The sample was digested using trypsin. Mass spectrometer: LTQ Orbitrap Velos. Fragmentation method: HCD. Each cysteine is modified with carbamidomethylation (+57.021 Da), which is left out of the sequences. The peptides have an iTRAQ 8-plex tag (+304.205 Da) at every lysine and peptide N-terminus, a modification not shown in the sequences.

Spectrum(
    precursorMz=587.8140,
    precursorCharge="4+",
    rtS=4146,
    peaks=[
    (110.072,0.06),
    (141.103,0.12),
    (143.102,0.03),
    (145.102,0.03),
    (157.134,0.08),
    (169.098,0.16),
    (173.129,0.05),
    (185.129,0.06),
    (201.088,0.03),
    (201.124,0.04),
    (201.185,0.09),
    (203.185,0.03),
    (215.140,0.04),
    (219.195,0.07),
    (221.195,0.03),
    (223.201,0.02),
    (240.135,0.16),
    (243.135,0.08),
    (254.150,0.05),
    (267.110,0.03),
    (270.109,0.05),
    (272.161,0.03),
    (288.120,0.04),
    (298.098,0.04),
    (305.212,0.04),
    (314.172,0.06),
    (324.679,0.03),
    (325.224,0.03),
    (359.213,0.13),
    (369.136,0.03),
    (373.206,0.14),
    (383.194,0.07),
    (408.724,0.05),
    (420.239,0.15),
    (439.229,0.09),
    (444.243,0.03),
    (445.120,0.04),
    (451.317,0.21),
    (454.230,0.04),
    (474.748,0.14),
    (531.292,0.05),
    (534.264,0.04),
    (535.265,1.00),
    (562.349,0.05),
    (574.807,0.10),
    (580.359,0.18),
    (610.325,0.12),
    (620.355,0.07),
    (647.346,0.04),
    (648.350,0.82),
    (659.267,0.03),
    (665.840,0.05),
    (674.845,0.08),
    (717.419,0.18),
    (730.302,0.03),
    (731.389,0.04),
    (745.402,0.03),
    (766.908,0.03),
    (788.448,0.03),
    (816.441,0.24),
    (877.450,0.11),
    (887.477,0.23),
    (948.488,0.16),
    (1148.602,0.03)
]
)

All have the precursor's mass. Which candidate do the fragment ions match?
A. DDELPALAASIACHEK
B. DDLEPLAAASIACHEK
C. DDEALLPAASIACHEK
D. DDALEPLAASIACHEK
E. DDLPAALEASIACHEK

Which one? E, DDLPAALEASIACHEK.

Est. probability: 99%
Fragment assignments:
- immonium H, 110.07
- internal-PA-CO, 141.10
- internal-AL-CO, 157.13
- internal-PA, 169.10
- internal-SI-CO, 173.13
- internal-AL, 185.13
- internal-EA, 201.09
- internal-SI, 201.12
- internal-LE-CO, 215.14
- internal-PAA, 240.14
- internal-LE, 243.14
- internal-ASI-H2O, 254.15
- internal-HE, 267.11
- internal-EAS-H2O, 270.11
- internal-ASI, 272.16
- internal-EAS, 288.12
- internal-CH, 298.10
- tag ion, 305.21
- internal-ALE, 314.17
- y3++, 359.21
- internal-ACH, 369.14
- b1, 420.24
- y4++, 439.23
- y1, 451.32
- y5++, 474.75
- y6++, 531.29
- b2, 535.27
- y2-H2O, 562.35
- y7++, 574.81
- y2, 580.36
- y8++, 610.33
- a3, 620.36
- b3, 648.35
- y9-H2O++, 665.84
- y9++, 674.85
- y3, 717.42
- y10++, 731.39
- b4, 745.40
- y11++, 766.91
- a5, 788.45
- b5, 816.44
- y4, 877.45
- b6, 887.48
- y5, 948.49
- y7, 1148.60